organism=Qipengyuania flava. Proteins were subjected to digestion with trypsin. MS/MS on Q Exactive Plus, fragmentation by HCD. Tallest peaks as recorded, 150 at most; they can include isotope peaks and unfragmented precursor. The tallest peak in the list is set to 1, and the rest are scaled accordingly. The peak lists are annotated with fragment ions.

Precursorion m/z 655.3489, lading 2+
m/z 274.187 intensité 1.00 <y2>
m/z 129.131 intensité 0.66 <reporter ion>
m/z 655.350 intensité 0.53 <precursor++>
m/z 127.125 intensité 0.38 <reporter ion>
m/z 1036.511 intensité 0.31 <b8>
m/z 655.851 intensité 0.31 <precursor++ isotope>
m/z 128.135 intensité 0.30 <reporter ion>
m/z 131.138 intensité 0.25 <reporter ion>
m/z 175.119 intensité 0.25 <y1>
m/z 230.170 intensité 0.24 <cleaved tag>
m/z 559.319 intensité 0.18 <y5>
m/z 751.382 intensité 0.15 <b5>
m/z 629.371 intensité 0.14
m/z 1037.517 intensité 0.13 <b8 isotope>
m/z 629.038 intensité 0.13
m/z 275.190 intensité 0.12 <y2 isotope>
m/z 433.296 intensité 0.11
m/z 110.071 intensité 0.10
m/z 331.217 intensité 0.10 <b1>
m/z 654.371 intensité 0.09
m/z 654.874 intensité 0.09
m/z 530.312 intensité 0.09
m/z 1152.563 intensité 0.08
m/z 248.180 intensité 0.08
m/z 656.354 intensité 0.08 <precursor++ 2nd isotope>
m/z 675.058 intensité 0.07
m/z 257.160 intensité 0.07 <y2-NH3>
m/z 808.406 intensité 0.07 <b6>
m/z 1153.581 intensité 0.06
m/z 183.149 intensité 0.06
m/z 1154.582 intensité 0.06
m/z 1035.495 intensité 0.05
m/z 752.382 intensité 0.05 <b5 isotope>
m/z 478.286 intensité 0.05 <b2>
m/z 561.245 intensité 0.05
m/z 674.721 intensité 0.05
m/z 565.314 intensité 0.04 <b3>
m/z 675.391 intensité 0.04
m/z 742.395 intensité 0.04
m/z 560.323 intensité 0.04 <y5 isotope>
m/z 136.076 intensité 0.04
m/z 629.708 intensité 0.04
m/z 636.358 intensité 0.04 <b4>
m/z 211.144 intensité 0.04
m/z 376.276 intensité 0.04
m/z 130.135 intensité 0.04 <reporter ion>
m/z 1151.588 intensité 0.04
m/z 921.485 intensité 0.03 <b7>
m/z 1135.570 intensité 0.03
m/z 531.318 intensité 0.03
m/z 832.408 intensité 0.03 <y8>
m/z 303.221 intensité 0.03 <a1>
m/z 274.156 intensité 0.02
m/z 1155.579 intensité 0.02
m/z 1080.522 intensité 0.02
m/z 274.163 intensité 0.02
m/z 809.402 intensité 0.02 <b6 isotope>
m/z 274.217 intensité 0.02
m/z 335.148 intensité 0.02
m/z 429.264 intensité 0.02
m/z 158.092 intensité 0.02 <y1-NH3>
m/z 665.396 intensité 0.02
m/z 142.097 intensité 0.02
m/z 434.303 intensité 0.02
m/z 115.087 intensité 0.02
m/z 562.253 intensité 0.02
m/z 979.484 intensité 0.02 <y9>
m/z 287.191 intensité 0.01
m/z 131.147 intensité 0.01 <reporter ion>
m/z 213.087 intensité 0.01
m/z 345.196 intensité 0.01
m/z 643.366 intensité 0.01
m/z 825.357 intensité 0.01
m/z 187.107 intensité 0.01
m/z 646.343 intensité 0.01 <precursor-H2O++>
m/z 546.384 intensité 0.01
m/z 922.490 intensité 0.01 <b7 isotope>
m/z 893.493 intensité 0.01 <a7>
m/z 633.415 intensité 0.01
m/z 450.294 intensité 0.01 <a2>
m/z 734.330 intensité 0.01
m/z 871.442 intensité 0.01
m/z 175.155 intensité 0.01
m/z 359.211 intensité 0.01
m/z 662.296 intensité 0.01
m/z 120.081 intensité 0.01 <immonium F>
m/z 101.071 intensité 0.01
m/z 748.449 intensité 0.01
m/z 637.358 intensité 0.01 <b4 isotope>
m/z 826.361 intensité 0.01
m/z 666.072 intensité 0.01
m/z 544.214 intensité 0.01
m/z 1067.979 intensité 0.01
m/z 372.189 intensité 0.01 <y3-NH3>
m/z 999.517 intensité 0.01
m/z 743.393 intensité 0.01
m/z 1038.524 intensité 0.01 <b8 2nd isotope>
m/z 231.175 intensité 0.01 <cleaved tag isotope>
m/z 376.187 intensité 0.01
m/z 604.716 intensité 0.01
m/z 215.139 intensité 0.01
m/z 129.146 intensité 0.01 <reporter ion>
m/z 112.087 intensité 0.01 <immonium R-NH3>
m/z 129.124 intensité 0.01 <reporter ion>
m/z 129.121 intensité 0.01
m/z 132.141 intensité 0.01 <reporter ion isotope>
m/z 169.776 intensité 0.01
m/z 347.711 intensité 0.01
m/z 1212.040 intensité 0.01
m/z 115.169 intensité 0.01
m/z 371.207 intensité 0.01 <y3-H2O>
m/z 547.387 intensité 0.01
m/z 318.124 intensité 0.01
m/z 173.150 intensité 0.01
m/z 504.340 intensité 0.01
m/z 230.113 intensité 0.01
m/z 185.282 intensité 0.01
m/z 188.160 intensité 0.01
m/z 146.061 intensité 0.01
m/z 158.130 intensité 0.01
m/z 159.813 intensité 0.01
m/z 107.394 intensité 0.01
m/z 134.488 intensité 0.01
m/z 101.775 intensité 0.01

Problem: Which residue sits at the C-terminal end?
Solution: The residue is arginine (R).

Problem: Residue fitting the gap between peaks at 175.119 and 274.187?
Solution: The spacing of 99.068 matches valine (V), whose residue mass is 99.068.

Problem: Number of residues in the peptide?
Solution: It contains 10 residues.

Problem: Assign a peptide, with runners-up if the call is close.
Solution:
- (+229.16)-TFSADGLDVR [confident, 99%]